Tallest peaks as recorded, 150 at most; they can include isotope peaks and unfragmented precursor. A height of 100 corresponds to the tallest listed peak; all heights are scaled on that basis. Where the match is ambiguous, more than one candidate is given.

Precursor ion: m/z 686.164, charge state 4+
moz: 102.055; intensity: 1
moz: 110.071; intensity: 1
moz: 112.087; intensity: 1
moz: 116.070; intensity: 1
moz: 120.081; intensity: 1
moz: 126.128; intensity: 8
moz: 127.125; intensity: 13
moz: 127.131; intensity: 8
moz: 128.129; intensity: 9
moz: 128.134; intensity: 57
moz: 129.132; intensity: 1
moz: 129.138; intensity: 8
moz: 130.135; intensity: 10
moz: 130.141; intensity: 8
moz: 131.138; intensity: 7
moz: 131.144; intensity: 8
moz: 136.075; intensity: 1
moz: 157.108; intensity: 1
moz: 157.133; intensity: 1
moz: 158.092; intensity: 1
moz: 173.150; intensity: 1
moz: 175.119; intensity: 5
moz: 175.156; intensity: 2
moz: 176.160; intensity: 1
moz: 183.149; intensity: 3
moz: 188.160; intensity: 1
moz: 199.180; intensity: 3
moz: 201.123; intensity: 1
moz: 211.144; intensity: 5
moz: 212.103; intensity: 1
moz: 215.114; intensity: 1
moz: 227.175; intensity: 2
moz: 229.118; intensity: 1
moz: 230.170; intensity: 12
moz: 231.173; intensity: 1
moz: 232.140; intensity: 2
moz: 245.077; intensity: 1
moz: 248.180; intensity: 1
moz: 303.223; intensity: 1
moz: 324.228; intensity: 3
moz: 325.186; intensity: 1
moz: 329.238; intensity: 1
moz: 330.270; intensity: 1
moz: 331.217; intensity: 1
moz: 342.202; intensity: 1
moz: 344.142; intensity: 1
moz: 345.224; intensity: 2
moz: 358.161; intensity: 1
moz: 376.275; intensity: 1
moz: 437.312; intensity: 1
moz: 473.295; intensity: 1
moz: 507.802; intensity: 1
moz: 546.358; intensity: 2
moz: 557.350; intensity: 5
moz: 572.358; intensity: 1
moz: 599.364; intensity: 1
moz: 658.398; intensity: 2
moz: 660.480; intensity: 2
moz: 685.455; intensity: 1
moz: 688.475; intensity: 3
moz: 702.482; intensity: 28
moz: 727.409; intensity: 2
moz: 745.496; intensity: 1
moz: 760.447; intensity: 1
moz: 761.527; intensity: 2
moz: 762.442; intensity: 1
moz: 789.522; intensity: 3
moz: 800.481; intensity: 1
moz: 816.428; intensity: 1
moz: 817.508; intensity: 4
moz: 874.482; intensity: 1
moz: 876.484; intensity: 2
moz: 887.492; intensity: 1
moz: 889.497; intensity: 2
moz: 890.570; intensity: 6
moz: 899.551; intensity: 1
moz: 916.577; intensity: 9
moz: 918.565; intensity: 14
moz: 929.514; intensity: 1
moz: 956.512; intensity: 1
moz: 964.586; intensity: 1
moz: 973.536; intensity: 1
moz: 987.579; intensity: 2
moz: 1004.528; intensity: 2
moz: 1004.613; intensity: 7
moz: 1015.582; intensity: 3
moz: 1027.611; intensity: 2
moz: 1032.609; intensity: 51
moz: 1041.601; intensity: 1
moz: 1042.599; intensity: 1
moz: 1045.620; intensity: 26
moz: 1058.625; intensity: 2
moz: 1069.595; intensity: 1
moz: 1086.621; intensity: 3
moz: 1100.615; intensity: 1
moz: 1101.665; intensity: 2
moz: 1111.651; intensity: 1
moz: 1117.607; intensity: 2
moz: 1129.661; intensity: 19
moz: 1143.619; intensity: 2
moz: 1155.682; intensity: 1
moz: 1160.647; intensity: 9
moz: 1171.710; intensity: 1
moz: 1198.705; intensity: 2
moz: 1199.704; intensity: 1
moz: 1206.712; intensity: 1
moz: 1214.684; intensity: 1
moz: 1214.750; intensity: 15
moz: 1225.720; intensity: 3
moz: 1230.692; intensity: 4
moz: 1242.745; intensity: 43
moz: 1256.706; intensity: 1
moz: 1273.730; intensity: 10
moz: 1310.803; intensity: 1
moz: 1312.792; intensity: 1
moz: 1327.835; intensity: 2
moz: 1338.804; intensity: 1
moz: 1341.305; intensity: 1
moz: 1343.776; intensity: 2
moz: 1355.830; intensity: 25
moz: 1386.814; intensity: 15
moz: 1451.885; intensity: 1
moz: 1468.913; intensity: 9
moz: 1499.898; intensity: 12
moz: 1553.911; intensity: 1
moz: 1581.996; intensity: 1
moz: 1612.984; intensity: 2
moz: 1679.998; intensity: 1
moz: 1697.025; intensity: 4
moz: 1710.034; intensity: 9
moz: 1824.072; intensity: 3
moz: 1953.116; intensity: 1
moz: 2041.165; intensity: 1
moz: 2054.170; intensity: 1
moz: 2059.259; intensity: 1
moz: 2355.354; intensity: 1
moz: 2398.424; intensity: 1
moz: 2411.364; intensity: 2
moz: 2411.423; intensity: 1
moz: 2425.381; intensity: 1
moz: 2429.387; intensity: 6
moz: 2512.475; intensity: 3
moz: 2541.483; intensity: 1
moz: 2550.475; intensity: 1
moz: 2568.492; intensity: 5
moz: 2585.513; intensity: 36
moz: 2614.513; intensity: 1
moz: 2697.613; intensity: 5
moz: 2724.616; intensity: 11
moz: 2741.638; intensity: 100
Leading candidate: (+229.16)-TK(+229.16)TENPLILIDEVDK(+229.16)IGR - high
Modifications: a TMT 6/10/11-plex tag on the N-terminus, a TMT 6/10/11-plex tag on K2 and a TMT 6/10/11-plex tag on K15
Share of listed intensity explained: 82%
Backbone bonds with an ion: 17 of 17
Species: Homo sapiens
Precursor neutral mass: 2740.627 Da
Ion assignments: 102.055 [imm E] | 112.087 [imm R-NH3] | 126.128 [tag reporter] | 127.125 [tag reporter] | 127.131 [tag reporter] | 128.129 [tag reporter] | 128.134 [tag reporter] | 129.132 [tag reporter] | 129.138 [tag reporter] | 130.135 [tag reporter] | 130.141 [tag reporter] | 131.138 [tag reporter] | 131.144 [tag reporter] | 157.108 [y1-H2O] | 158.092 [y1-NH3] | 175.119 [y1] | 183.149 [int(PL-CO)] | 199.180 [int(LI-CO)] | 201.123 [int(ID-CO)] | 211.144 [int(PL)] | 212.103 [int(NP)] | 215.114 [y2-NH3] | 227.175 [int(LI)] | 229.118 [int(ID)] | 230.170 [tag ion] | 231.173 [tag ion isotope] | 232.140 [y2] | 245.077 [int(DE)] | 303.223 [a1] | 324.228 [int(PLI)] | 325.186 [int(NPL)] | 331.217 [b1] | 342.202 [int(LID)] | 344.142 [int(DEV)] | 345.224 [y3] | 358.161 [int(IDE)] | 437.312 [int(PLIL)] | 473.295 [int(DK(+229.16))] | 507.802 [b5-H2O²⁺] | 572.358 [int(VDK(+229.16))] | 660.480 [a2] | 688.475 [b2] | 702.482 [y4] | 761.527 [a3] | 789.522 [b3] | 800.481 [y5-NH3] | 817.508 [y5] | 890.570 [a4] | 899.551 [y6-NH3] | 916.577 [y6] | 918.565 [b4] | 1004.613 [a5] | 1015.582 [b5-NH3] | 1027.611 [y7-H2O] | 1032.609 [b5] | 1045.620 [y7] | 1101.665 [a6] | 1111.651 [b6-H2O] | 1129.661 [b6] | 1143.619 [y8-NH3] | 1160.647 [y8] | 1214.750 [a7] | 1225.720 [b7-NH3] | 1242.745 [b7] | 1256.706 [y9-NH3] | 1273.730 [y9] | 1327.835 [a8] | 1338.804 [b8-NH3] | 1355.830 [b8] | 1386.814 [y10] | 1451.885 [b9-NH3] | 1468.913 [b9] | 1499.898 [y11] | 1581.996 [b10] | 1612.984 [y12] | 1679.998 [b11-NH3] | 1697.025 [b11] | 1710.034 [y13] | 1824.072 [y14] | 1953.116 [y15] | 2054.170 [y16] | 2411.423 [y17] | 2741.638 [parent]

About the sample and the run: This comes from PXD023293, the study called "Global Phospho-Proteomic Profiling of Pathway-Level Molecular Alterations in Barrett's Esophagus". This sample is of Homo sapiens origin. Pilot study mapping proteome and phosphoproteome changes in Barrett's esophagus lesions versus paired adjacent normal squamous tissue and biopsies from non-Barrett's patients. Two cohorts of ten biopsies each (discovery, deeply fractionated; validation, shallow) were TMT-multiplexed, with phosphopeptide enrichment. Sample conditions: material: esophageal biopsy; multiplexed: Barrett's esophagus, paired adjacent normal and non-Barrett's control biopsies. Protein digestion was performed with trypsin. The mass spectrometer was Q Exactive HF-X. Note that fragments of known charge are reported as if singly charged.